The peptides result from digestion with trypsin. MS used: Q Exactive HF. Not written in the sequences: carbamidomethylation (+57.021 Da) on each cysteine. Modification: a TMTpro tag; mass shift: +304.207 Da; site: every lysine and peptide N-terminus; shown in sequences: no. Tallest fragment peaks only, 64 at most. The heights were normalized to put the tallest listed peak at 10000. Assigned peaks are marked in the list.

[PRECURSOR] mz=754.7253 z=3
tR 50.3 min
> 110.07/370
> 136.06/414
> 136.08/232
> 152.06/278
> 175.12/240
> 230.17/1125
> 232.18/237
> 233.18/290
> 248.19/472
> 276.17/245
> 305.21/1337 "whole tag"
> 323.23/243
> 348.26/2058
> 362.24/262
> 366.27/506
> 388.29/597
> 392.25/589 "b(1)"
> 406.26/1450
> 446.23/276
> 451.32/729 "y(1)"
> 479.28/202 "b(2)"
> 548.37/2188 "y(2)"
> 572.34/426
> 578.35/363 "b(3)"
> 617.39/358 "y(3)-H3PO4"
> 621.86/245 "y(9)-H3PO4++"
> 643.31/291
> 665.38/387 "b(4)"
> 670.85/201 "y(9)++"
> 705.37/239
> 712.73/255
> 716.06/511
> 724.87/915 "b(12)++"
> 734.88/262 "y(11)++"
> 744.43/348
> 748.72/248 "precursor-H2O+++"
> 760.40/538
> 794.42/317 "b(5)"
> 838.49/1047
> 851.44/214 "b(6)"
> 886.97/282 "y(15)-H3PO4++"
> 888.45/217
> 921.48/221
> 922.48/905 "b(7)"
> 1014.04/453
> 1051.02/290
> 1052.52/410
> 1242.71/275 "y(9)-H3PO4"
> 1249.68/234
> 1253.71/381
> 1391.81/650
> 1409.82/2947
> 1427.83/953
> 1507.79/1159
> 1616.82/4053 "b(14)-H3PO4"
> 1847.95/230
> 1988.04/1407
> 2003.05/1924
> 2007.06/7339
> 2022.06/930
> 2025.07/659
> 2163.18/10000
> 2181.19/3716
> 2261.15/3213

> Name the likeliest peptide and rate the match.
#1 SSVSEGAPSEGRVS[Phospho]PK 98%

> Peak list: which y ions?
y1, y2, y9 and y11.

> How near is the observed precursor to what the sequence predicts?
By calculation the m/z is 754.7256, which means an error of -0.4 ppm.

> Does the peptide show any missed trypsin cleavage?
Yes: after R12 (1 in all).

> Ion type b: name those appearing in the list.
b1, b2, b3, b4, b5, b6, b7 and b12.